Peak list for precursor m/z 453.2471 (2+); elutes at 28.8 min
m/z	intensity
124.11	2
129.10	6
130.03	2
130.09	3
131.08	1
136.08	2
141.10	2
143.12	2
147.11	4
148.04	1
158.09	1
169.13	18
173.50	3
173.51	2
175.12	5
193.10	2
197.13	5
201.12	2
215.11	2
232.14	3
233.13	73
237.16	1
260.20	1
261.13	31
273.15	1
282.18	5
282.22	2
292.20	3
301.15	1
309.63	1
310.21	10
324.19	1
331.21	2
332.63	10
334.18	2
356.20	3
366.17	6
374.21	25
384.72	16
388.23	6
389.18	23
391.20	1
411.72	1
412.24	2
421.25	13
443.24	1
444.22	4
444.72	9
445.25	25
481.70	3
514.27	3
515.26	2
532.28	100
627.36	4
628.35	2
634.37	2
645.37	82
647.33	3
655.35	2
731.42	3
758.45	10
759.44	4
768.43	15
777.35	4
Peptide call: M(ox)LLSGGVGR
Estimated probability: 99%
Modified residues: oxidation on M1; Calculated monoisotopic mass: 904.4800 Da; Error: -0.4 ppm; Share of listed intensity explained: 70%; Backbone bonds with an ion: 8 of 8
Assigned peaks: 175.12 [y1] | 232.14 [y2] | 331.21 [y3] | 388.23 [y4] | 445.25 [y5] | 532.28 [y6] | 645.37 [y7] | 758.45 [y8] | 261.13 [b2] | 374.21 [b3] | 158.09 [y1-17] | 215.11 [y2-17] | 514.27 [y6-18] | 515.26 [y6-17] | 627.36 [y7-18] | 197.13 [b2-64] | 310.21 [b3-64] | 356.20 [b3-18] | 443.24 [b4-18] | 233.13 [a2] | 421.25 [parent-64^2] | 201.12 [internal-LS] | 301.15 [internal-SGGV]

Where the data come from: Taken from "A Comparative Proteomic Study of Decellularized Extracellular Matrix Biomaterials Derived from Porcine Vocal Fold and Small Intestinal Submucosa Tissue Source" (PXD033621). Taxonomy: Sus scrofa. Conditions of this sample: material: small intestinal submucosa; treatment: decellularized (commercial). Enzymatic digestion was performed using trypsin. Instrument: Orbitrap Fusion.